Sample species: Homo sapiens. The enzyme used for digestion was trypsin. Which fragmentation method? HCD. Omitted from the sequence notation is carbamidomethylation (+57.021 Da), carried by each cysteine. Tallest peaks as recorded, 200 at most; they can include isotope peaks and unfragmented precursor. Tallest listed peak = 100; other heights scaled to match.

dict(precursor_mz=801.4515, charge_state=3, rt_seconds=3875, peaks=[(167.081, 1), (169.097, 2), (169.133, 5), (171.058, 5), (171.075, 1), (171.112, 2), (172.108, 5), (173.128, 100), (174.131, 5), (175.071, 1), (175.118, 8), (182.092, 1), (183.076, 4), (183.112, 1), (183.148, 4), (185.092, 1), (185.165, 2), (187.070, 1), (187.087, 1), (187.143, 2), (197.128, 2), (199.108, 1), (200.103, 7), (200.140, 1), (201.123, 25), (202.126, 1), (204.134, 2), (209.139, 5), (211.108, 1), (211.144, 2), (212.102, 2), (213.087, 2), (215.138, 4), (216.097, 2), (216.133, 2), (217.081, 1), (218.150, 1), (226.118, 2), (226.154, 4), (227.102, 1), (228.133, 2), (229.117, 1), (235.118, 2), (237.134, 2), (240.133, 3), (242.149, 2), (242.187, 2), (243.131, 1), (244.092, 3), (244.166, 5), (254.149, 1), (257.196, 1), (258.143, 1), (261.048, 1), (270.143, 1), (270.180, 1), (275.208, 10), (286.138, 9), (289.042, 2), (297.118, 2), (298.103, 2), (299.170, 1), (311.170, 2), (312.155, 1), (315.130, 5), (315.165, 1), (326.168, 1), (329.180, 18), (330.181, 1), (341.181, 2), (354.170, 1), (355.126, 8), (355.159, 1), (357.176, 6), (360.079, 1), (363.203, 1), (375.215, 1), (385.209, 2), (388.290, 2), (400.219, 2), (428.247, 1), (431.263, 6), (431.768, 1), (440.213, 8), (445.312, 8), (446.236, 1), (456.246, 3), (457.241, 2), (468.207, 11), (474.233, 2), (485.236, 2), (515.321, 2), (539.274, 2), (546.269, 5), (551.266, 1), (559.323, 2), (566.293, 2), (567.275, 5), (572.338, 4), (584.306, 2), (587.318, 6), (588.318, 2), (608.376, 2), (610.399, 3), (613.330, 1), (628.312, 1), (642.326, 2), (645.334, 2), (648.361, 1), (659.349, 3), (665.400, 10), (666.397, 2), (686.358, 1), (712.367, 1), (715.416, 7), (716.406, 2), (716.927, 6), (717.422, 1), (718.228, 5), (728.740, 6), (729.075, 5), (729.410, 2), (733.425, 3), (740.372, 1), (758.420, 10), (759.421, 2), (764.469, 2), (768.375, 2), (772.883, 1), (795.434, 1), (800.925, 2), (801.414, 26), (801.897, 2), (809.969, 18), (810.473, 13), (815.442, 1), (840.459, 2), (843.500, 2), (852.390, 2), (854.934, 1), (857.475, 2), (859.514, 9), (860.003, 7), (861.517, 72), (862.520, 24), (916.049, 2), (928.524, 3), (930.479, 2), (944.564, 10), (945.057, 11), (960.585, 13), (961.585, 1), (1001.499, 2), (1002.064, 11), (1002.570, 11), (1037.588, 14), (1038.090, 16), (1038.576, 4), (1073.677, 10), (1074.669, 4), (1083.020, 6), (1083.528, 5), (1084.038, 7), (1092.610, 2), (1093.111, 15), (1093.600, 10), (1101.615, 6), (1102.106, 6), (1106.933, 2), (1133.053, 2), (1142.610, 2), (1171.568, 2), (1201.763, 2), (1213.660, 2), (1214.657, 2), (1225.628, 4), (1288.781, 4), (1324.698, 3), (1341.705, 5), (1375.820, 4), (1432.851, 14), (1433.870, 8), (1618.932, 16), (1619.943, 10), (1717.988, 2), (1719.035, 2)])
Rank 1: SIQADGLVWGSSKLVPVGYGIKK - confident
Modified residues: none | Theoretical neutral mass: 2401.3369 Da | Bonds covered: 19 of 22 | From protein: Elongation factor 1-beta (EEF1B2, P24534) | Protein's organism: Homo sapiens | Order not shown by the fragments: S1-I2
Marked peaks:
  169.133 internal VP-CO
  171.112 internal GL
  172.108 internal QA-CO
  173.128 a2
  174.131 a2 isotope
  175.071 internal SS
  183.112 b2-H2O
  187.070 internal AD
  197.128 internal VP
  200.103 internal QA
  201.123 b2
  202.126 b2 isotope
  216.133 internal SK
  242.149 internal IQ
  242.187 internal KL
  244.092 internal ADG
  254.149 internal PVG
  257.196 y2-H2O
  270.180 internal GLV
  275.208 y2
  286.138 internal DGL
  311.170 b3-H2O
  312.155 b3-NH3
  315.130 internal QAD
  329.180 b3
  330.181 b3 isotope
  357.176 internal ADGL
  385.209 internal DGLV
  388.290 y3
  400.219 b4
  431.263 y8²⁺
  431.768 y8²⁺ isotope
  445.312 y4
  474.233 internal PVGYG
  587.318 internal PVGYGI
  588.318 internal PVGYGI isotope
  608.376 y5
  665.400 y6
  716.927 y14²⁺
  764.469 y7
  809.969 y15²⁺
  810.473 y15²⁺ isotope
  861.517 y8
  862.520 y8 isotope
  916.049 y17²⁺
  944.564 y18²⁺
  960.585 y9
  961.585 y9 isotope
  1002.064 y19²⁺
  1002.570 y19²⁺ isotope
  1037.588 y20²⁺
  1038.090 y20²⁺ isotope
  1073.677 y10
  1092.610 y21-H2O²⁺
  1093.111 y21-NH3²⁺
  1101.615 y21²⁺
  1201.763 y11
  1375.820 y13
  1432.851 y14
  1618.932 y15
  1619.943 y15 isotope
  1717.988 y16